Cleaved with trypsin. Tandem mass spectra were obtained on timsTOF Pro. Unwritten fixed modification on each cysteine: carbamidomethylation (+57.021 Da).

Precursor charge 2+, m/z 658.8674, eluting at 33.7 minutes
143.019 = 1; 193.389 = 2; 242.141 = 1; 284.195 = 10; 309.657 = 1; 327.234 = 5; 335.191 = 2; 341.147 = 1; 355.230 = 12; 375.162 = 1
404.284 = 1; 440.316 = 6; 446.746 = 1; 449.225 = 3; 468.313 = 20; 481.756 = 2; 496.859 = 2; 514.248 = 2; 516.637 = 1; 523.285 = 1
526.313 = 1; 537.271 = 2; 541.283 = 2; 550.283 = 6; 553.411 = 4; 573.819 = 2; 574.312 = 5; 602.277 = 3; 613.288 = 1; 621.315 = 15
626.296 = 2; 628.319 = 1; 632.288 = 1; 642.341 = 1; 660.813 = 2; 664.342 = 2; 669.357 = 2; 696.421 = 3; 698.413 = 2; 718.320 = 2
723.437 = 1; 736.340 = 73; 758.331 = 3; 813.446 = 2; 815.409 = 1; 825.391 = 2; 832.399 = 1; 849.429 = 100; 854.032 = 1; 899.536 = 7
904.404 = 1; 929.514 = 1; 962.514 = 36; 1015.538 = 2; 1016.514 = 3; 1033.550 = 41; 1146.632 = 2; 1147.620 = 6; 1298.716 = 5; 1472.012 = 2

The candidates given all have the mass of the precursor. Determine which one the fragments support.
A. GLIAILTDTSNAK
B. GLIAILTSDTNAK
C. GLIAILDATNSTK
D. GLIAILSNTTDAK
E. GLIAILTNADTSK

Best fit: C

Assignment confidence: 0.99
Annotated peaks: b3 = 284.195; y3 = 335.191; b4 = 355.230; y4 = 449.225; b5 = 468.313; y9++ = 481.756; y5 = 550.283; y11++ = 573.819; y6 = 621.315; b7 = 696.421; y7-H2O = 718.320; y7 = 736.340; y8-NH3 = 832.399; y8 = 849.429; y9 = 962.514; y10-H2O = 1015.538; y10-NH3 = 1016.514; y10 = 1033.550; y11 = 1146.632